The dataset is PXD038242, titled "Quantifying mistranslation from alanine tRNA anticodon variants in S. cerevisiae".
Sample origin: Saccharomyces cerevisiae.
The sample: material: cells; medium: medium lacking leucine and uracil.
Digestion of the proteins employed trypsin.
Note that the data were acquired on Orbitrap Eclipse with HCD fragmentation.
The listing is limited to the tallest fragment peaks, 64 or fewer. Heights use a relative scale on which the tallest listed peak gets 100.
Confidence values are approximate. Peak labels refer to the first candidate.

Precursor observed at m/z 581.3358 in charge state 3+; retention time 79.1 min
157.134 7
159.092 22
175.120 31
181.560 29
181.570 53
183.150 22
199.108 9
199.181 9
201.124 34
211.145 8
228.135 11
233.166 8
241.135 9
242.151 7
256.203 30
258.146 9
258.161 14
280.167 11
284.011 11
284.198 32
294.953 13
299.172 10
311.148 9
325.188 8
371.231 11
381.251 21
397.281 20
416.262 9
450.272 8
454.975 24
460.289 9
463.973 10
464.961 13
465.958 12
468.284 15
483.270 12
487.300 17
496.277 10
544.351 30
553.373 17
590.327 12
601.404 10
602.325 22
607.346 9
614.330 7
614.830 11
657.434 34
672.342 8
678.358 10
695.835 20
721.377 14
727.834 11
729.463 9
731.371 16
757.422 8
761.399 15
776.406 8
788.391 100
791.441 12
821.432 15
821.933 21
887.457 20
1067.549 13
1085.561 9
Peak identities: y1 +R 175.12; y3 +IQ 416.26; y4 +A 487.30; y5 +D 602.33; y6 +E 731.37; y7 +G 788.39; y8 +V 887.46; y10 +PT 1085.56; b2 +K[Acetyl]I 284.20; b3 +I 397.28; b4 +F 544.35; b5 +L 657.43; y10-18 1067.55; a2 256.20; internal TVG 258.15
Suggested sequence: K[Acetyl]IIFLPTVGEDAIQR (prob. 99%)
Formula: C80H132N20O23
Calculated monoisotopic mass: 1740.9774 Da
Error: +4.7 ppm
Explained intensity: 37%
Cleavages seen: 11 of 14
Protein: Transcription factor tau 138 kDa subunit (TFC3, P34111)
Residues: 619-633
Measured neutral mass: 1740.986 Da
Residues the ladder does not order: K1-I2, P6-T7, I13-Q14